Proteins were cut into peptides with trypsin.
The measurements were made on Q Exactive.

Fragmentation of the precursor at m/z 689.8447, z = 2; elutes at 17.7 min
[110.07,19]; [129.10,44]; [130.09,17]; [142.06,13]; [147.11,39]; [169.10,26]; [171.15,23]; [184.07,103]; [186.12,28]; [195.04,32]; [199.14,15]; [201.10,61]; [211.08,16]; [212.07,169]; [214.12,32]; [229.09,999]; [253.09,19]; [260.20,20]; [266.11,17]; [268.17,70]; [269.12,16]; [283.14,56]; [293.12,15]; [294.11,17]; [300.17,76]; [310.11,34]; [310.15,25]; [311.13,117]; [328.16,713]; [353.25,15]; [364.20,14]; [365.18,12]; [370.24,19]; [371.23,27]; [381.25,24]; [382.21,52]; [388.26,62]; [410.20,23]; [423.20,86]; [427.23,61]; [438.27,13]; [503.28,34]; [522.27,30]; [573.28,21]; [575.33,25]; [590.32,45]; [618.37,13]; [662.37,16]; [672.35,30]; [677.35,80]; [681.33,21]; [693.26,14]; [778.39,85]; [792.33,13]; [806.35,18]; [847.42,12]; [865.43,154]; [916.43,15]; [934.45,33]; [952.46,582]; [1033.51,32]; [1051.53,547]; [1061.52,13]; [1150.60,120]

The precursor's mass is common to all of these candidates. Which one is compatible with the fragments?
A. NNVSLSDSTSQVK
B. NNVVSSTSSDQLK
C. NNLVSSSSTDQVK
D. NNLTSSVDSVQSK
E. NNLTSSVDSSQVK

The answer is B, NNVVSSTSSDQLK. Matching the b and y ions to the spectrum gives 5 for A, 14 for B, 5 for C, 3 for D and 3 for E.

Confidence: 99%
Peak annotations: 229.09 = b(2), 328.16 = b(3), 952.46 = y(9), 1051.53 = y(10), 212.07 = b(2)-17, 865.43 = y(8), 1150.60 = y(11), 311.13 = b(3)-17, 778.39 = y(7), 677.35 = y(6), 300.17 = a(3), 388.26 = y(3), 427.23 = b(4), 201.10 = a(2), 590.32 = y(5), 129.10 = y(1)-18, 147.11 = y(1), 503.28 = y(4), 934.45 = y(9)-18, 1033.51 = y(10)-18, 214.12 = int. NV, 186.12 = int. NV-28, 371.23 = y(3)-17, 310.15 = b(3)-18, 410.20 = b(4)-17, 171.15 = int. VV-28, 681.33 = p-17(2+), 260.20 = y(2), 370.24 = y(3)-18, 130.09 = y(1)-17, 211.08 = b(2)-18, 199.14 = int. VV, 847.42 = y(8)-18